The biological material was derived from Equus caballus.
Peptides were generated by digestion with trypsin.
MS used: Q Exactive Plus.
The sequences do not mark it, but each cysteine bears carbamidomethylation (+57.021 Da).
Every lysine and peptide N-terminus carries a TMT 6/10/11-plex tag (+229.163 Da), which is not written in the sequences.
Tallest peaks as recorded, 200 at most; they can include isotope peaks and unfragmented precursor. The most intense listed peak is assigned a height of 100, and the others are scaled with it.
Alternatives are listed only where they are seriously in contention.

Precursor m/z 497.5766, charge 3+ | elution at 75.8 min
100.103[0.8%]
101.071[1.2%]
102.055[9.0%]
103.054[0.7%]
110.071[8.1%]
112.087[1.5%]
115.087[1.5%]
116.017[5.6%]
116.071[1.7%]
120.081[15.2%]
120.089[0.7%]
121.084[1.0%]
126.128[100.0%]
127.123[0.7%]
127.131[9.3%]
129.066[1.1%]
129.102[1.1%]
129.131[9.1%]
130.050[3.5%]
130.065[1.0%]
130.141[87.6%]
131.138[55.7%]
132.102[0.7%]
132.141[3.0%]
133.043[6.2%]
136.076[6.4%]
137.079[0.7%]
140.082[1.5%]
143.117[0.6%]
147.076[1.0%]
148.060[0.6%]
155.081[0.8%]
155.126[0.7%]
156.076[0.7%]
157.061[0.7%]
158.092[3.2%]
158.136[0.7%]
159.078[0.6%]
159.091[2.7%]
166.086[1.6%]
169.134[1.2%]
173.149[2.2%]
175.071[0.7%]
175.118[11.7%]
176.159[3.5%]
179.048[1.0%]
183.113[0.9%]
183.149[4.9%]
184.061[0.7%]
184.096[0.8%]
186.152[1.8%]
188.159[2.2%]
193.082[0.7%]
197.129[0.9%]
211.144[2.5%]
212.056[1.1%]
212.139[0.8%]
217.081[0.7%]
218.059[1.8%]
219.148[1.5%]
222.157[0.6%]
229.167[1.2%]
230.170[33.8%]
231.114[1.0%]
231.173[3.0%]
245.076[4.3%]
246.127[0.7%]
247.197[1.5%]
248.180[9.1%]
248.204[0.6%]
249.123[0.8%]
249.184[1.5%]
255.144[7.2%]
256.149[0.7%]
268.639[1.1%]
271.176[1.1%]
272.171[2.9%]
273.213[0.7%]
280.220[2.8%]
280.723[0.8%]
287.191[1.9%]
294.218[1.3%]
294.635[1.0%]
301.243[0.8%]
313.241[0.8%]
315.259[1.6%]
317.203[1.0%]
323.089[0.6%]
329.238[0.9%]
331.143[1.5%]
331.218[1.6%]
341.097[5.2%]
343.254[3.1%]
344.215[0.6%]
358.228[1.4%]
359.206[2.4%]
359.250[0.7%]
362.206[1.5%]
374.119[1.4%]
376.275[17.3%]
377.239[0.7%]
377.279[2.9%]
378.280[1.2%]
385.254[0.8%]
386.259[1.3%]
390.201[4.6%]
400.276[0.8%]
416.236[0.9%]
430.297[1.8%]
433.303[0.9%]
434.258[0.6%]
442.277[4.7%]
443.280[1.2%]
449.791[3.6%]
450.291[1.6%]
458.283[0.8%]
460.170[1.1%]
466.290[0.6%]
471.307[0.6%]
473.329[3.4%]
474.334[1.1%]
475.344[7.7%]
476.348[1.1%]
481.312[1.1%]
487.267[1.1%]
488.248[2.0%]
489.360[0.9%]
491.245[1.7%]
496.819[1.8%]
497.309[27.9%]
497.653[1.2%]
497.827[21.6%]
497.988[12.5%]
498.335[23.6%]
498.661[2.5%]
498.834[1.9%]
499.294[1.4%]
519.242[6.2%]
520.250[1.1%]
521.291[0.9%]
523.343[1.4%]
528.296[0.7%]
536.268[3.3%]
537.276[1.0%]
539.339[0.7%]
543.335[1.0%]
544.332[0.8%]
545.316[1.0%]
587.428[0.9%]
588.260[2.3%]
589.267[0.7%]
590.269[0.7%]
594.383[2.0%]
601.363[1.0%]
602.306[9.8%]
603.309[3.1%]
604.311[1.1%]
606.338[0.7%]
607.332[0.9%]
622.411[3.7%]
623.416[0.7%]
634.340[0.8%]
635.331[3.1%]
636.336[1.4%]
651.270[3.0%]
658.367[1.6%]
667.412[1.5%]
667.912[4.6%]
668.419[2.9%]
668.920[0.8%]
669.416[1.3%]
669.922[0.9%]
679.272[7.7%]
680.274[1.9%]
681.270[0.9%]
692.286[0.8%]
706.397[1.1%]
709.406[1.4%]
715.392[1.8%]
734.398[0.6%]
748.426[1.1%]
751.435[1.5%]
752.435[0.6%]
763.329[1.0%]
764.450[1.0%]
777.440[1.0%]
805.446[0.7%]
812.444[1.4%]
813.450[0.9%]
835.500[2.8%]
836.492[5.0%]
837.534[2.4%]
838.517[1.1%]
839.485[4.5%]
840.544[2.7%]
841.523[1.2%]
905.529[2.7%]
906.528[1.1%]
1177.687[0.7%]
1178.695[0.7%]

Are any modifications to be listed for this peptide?
None.

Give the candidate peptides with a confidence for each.
CECPLCGLPR
Confidence in the match: very high
Could also be: -

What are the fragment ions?
126.128 → reporter
130.141 → reporter
131.138 → reporter
230.170 → intact tag
175.118 → y1
602.306 → y5
127.131 → reporter
129.131 → reporter
102.055 → imm E
679.272 → b3
255.144 → y2-NH3
133.043 → imm C(cam)
519.242 → b2
442.277 → y4
390.201 → b1
158.092 → y1-NH3
603.309 → y5 13C
231.173 → intact tag 13C
132.141 → reporter 13C
272.171 → y2
680.274 → b3 13C
715.392 → y6
491.245 → a2
112.087 → imm R-NH3
362.206 → a1
331.143 → int. LCG
812.444 → y7
443.280 → y4 13C
520.250 → b2 13C
604.311 → y5 13C2
813.450 → y7 13C
385.254 → y3
256.149 → y2-NH3 13C
127.123 → reporter

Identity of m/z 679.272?
At m/z 679.272: b3, corresponding to the first 3 residues (CEC), charge 1+.

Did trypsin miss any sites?
No, none.